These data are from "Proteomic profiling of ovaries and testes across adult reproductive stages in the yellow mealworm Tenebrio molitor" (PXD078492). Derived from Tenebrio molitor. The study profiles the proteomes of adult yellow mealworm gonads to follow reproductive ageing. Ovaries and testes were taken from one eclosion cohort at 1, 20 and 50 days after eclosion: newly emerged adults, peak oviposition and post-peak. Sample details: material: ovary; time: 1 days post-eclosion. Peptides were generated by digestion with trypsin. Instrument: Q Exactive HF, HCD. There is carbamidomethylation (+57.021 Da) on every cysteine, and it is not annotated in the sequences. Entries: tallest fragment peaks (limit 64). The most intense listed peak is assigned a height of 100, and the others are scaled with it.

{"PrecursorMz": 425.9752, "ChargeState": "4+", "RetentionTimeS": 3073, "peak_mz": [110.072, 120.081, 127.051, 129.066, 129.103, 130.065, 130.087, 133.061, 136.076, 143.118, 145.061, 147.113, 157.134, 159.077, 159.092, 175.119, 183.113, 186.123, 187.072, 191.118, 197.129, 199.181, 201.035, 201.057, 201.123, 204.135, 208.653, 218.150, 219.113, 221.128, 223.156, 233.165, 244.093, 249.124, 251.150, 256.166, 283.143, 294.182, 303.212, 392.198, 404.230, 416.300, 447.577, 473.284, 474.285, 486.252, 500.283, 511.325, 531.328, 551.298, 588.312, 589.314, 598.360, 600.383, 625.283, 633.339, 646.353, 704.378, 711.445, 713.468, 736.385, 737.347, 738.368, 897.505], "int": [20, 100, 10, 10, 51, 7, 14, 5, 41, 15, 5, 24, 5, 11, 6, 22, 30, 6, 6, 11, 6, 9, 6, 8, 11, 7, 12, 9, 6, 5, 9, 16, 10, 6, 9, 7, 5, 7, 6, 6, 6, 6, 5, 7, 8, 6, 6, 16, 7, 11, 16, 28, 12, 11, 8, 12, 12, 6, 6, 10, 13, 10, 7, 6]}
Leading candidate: EVDQIKQDVDDLKR
Probability: 90%
PTMs: none | Chemical formula: C71H121N21O27 | Theoretical neutral mass: 1699.8741 Da | Share of listed intensity explained: 10% | Bonds covered: 5 of 13 | Residues the ladder does not order: E1-V9
Annotation: y(1) at 175.119, y(2) at 303.212, y(3) at 416.300, y(3)^2+ at 208.653, y(4) at 531.328, y(5) at 646.353, y(8)-NH3^2+ at 486.252, a(2) at 201.123